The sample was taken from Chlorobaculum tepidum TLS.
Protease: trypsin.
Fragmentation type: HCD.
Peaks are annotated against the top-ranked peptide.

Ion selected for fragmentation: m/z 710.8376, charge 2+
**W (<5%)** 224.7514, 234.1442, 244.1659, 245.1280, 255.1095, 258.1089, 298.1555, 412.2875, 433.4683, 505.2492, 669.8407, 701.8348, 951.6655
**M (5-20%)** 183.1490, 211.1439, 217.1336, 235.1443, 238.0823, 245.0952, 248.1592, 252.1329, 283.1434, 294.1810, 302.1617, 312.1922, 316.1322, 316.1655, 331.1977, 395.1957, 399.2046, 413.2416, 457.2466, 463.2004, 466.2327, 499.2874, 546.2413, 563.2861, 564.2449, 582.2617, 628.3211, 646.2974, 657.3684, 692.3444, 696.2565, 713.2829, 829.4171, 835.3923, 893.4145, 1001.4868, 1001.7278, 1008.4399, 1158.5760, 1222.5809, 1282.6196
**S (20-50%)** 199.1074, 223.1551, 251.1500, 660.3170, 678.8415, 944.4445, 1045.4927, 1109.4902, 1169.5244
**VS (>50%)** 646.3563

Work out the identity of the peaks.
234.14 y2, 893.41 y8, 1008.44 y9, 1109.49 y10, 1222.58 y11, 660.32 y12^2, 199.11 b2, 312.19 b3, 413.24 b4, 657.37 y6-CH4SO, 829.42 y8-CH4SO, 944.44 y9-CH4SO, 1045.49 y10-CH4SO, 546.24 y10-H2O^2, 1158.58 y11-CH4SO, 628.32 y12-CH4SO^2, 294.18 b3-H2O, 1169.52 b11-H2O, 678.84 p-CH4SO^2, 701.83 p-H2O^2

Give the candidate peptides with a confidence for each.
TPLTDGDRPM(ox)SSK [0.98]